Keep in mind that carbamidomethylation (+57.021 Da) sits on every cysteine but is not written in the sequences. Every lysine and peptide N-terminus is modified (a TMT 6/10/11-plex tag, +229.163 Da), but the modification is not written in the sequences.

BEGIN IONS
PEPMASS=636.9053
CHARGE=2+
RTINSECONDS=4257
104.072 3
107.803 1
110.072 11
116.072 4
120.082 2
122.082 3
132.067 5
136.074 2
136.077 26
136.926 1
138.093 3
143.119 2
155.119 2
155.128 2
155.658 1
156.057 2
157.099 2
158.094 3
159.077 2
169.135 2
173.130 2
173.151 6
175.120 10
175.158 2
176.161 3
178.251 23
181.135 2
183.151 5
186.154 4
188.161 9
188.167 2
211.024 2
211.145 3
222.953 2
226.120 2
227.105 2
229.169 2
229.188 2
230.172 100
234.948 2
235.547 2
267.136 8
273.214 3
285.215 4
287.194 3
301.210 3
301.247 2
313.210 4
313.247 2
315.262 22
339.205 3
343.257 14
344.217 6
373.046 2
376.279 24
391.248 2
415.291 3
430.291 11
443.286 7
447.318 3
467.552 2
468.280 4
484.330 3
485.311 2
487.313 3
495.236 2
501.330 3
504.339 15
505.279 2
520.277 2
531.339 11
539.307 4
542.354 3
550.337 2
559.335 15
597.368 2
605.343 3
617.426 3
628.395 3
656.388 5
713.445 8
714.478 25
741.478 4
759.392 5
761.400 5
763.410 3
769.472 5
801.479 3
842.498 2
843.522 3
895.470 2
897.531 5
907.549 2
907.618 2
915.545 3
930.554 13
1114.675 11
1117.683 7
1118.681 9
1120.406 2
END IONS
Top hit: ISQ(+0.98)PIQK (99%)
Modified residues: deamidation on Q3 | Chemical formula: C52[13C]8H103N11[15N]2O16 | Calculated monoisotopic mass: 1271.7855 Da | Precursor mass error: +8.3 ppm | Matched intensity: 47% | Bond coverage: 6 of 6 | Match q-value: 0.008 | Protein's organism: Desulfitobacterium hafniense | Residues whose order the peaks leave open: none
Ion assignments: 230.172 whole tag; 315.262 a1; 339.205 internal PIQ; 343.257 b1; 376.279 y1; 430.291 b2; 487.313 y2-NH3; 504.339 y2; 531.339 a3; 559.335 b3; 617.426 y3; 628.395 precursor-NH3 2+; 656.388 b4; 714.478 y4; 741.478 a5; 769.472 b5; 843.522 y5; 897.531 b6; 930.554 y6

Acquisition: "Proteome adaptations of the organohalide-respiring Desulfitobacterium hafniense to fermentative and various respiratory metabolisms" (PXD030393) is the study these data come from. Species of origin: Desulfitobacterium hafniense DCB-2. Sample details: strain: DCB-2; material: cells; extract: OFF-Gel peptide fraction; fraction: 07. Proteolysis: trypsin. Instrument and fragmentation method: Orbitrap Fusion Lumos, HCD.